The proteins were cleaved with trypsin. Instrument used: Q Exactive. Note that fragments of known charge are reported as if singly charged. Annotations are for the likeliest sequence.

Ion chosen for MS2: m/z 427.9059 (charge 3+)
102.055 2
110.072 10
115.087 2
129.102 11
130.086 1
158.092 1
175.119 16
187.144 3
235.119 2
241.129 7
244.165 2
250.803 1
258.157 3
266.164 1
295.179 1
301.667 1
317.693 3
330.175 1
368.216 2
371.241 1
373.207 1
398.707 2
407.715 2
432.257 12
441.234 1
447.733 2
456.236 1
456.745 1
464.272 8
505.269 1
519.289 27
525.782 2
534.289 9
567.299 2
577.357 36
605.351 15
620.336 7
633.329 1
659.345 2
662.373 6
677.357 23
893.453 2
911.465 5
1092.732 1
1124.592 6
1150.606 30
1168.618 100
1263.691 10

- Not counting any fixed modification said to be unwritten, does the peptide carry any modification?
  Nope.

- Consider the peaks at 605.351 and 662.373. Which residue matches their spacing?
  The match is glycine (G): gap 57.022, residue mass 57.021.

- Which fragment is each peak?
  y1 +R: 175.119
y4 +GTV: 432.257
y5 +S: 519.289
y6 +T: 620.336
y7 +G: 677.357
y8++ +H: 407.715
y9 +P: 911.465
y9++: 456.236
y10++ +R: 534.289
y11 +T: 1168.618
b3 +ITR: 371.241
b5 +PH: 605.351
b6 +G: 662.373
y1-NH3: 158.092
y6-H2O++: 301.667
y7-H2O: 659.345
y7-H2O++: 330.175
y8-H2O++: 398.707
y9-H2O: 893.453
y11-H2O: 1150.606
b7-H2O++: 373.207
a2: 187.144
a5: 577.357
internal PH: 235.119
internal TR: 258.157
Imm-H: 110.072

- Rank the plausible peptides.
  ITRPHGTSGTVR
Match probability: 99%
Close rivals: nothing close

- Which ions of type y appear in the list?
  y1, y4, y5, y6, y7, y8, y9, y10 and y11.

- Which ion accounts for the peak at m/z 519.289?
  Assignment for m/z 519.289: y5, i.e. the last 5 residues (SGTVR), charge 1+.

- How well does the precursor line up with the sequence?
  The deviation from the calculated m/z of 427.9056 is +0.7 ppm.